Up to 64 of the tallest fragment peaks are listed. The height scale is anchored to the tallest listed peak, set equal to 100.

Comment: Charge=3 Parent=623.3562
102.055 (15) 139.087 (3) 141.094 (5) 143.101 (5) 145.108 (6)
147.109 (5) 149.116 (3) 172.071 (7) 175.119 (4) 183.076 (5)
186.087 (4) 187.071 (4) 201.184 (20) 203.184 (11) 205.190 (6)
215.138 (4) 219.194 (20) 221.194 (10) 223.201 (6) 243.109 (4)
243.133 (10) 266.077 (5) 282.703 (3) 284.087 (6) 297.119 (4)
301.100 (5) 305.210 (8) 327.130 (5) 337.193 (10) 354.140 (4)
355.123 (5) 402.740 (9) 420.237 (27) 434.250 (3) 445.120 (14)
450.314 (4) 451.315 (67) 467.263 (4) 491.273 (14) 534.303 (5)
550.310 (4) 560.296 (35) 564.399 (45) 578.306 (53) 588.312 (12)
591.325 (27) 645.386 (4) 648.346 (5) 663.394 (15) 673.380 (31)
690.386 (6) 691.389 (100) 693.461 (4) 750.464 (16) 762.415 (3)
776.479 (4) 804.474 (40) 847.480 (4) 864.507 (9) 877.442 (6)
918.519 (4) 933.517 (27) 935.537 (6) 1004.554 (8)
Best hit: [iTRAQ8plex]-DASLIEANGELK[iTRAQ8plex] (confidence 0.99)
Precursor error: -2.4 ppm
Matched intensity: 68%
Cleavages seen: 10 of 11
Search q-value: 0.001
Protein match: Transcription factor (Tfdp1, A0A0G2JXN0)
Observed mass: 1867.047 Da
Assigned peaks: 691.389 [b4], 451.315 [y1], 578.306 [b3], 564.399 [y2], 804.474 [b5], 560.296 [b3-H2O], 673.380 [b4-H2O], 933.517 [b6], 420.237 [b1], 750.464 [y4], 663.394 [a4], 102.055 [imm(E)], 491.273 [b2], 243.133 [internal IE], 864.507 [y5], 1004.554 [b7], 305.210 [intact tag], 172.071 [internal NG], 935.537 [y6], 215.138 [internal IE-CO], 918.519 [y6-NH3], 847.480 [y5-NH3], 243.109 [internal ANG], 186.087 [internal AN], 187.071 [internal GE], 550.310 [a3], 776.479 [a5], 282.703 [y2(2+)]

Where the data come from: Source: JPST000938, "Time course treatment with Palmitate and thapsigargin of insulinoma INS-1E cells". Species: Rattus rattus. Experimental condition: material: INS-1E insulinoma cells; strain: INS-1E. Digested with trypsin. How were the spectra acquired? On LTQ Orbitrap Velos, using HCD.